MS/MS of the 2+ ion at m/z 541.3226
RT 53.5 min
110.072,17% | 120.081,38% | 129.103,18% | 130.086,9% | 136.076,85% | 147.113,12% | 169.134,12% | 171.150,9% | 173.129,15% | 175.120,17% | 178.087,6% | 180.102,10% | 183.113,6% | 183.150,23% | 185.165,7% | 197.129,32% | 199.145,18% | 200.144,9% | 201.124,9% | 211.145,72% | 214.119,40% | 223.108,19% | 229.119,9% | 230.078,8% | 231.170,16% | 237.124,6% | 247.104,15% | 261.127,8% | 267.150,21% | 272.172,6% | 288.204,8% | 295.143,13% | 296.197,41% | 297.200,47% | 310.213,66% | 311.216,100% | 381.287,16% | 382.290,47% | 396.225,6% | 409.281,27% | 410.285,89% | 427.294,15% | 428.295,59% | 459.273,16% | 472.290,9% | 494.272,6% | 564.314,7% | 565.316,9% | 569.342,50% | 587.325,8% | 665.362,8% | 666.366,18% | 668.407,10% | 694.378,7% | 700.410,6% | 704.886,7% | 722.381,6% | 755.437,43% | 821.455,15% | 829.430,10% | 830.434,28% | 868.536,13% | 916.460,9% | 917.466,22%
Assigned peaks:
y1	175.12
b2	214.12
y2	272.17
b4-H2O	396.23
y4	472.29
y5	569.34
y6	668.41
y7	755.44
y8	868.54
Top candidate: VNISVPSLPR
Certainty: 90%
Other possibilities: nothing close
Monoisotopic mass: 1080.6291 Da | Precursor error: +1.4 ppm | Share of listed intensity explained: 14% | Source protein: Dol-P-Glc:Glc(2)Man(9)GlcNAc(2)-PP-Dol alpha-1,2-glucosyltransferase (alg10, E7FEB7) | Organism: Danio rerio | Precursor neutral mass: 1080.631 Da

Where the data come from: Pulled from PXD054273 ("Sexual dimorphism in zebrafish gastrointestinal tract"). The sample is from Danio rerio. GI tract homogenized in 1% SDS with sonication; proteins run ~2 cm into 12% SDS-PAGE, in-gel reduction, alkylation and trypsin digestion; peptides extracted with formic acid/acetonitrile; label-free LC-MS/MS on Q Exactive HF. Sample conditions: material: gastrointestinal tract. The protein sample was treated with trypsin for digestion. Recorded with HCD fragmentation (instrument: Q Exactive HF).